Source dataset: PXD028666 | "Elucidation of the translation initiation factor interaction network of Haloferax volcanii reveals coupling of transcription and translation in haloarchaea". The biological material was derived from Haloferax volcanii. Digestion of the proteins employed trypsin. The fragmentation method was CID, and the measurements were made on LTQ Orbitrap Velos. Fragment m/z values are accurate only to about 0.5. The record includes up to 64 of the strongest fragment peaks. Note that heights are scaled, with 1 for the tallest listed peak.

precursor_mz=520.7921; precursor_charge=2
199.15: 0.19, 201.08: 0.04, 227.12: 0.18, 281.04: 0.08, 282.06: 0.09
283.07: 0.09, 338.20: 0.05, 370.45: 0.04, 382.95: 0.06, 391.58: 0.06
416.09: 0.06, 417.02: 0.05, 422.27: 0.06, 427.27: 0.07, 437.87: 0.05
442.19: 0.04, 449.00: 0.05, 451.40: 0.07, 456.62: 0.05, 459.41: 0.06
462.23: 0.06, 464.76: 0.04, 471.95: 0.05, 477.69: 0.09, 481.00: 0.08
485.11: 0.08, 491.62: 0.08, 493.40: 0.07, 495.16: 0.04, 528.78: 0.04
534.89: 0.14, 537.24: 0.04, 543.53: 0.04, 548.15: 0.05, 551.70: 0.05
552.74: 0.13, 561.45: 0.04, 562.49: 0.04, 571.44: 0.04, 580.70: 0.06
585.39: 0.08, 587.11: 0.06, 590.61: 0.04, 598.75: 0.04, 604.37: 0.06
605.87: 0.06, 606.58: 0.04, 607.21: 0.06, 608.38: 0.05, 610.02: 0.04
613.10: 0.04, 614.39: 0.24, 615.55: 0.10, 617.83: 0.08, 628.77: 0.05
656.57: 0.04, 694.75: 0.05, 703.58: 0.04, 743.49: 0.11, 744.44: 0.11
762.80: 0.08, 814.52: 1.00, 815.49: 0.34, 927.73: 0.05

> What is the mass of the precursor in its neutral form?
Mass (neutral) 1039.570 Da, computed as (m/z − 1.00728) × 2.

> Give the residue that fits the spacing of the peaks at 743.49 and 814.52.
The two peaks differ by 71.03; this matches alanine (A), residue mass 71.04.

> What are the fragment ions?
a2 199.15 | b2 227.12 | y2 338.20 | b4 427.27 | y3 451.40 | y4 614.39 | y4 M+1 615.55 | b6 703.58 | y5 743.49 | y6 814.52 | y6 M+1 815.49

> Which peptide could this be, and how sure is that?
  LIAEYLYR 99%